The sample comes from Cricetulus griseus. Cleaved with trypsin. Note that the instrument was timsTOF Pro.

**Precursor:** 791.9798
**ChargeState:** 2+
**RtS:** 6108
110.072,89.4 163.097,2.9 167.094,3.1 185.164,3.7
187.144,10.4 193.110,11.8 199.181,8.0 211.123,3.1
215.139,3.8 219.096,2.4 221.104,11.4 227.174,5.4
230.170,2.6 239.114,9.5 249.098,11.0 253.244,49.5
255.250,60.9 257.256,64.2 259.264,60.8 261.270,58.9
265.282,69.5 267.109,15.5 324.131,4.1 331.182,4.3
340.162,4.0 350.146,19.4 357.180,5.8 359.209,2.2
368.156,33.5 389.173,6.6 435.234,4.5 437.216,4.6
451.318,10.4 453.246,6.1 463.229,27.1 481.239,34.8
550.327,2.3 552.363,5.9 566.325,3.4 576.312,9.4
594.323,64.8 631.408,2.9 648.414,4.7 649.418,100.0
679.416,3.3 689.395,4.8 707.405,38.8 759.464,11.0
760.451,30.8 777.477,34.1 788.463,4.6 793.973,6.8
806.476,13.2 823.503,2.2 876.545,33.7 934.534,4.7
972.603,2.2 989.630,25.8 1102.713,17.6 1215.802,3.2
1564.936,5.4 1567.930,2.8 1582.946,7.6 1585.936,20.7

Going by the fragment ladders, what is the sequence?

The 2+ precursor ion, m/z 791.9798, has neutral mass 1581.945 Da.

y ladder (C-terminus first), start = water + proton (19.018):
y1 451.318: +432.300 = K(+304.21)
y2 552.363: +101.045 = T
y3 649.418: +97.055 = P
y4 777.477: +128.059 = Q
y5 876.545: +99.068 = V
y6 989.630: +113.085 = L/I
y7 1102.713: +113.083 = L/I
y8 1215.802: +113.089 = L/I
Step from the final y ion to the whole peptide (MH+): 367.15 = an open gap

Stepping through the b ions from the N-terminus, beginning from a proton (1.007):
b2 267.109: +266.102 = a gap that may be E + H (this step gives no order)
b3 368.156: +101.047 = T
b4 481.239: +113.083 = L/I
b5 594.323: +113.084 = L/I
b6 707.405: +113.082 = L/I
b7 806.476: +99.071 = V
b8 934.534: +128.058 = Q
Interval from the last b ion to the full peptide (MH+ less H2O): 630.41 = an open gap

The steps fix [266.102 Da]TLLLVQPTK[TMTpro], where a mass stands for residues that they leave open. Read L as L or I.

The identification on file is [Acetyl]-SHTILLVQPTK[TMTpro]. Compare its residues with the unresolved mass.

The gap of 266.102 is [Acetyl]-SH, calculated 266.102.
Whole peptide: calculated 1581.941 Da, measured 1581.945.

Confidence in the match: very strong, 99%
Marked peaks:
* 110.072 = imm(H)
* 187.144 = TI-CO internal
* 199.181 = IL-CO internal
* 215.139 = TI internal
* 227.174 = IL internal
* 239.114 = a2+
* 249.098 = b2-H2O+
* 267.109 = b2+
* 340.162 = a3+
* 350.146 = b3-H2O+
* 368.156 = b3+
* 451.318 = y1+
* 453.246 = a4+
* 463.229 = b4-H2O+
* 481.239 = b4+
* 552.363 = y2+
* 566.325 = a5+
* 576.312 = b5-H2O+
* 594.323 = b5+
* 631.408 = y3-H2O+
* 649.418 = y3+
* 679.416 = a6+
* 689.395 = b6-H2O+
* 707.405 = b6+
* 759.464 = y4-H2O+
* 760.451 = y4-NH3+
* 777.477 = y4+
* 788.463 = b7-H2O+
* 806.476 = b7+
* 876.545 = y5+
* 934.534 = b8+
* 972.603 = y6-NH3+
* 989.630 = y6+
* 1102.713 = y7+
* 1215.802 = y8+
* 1582.946 = p+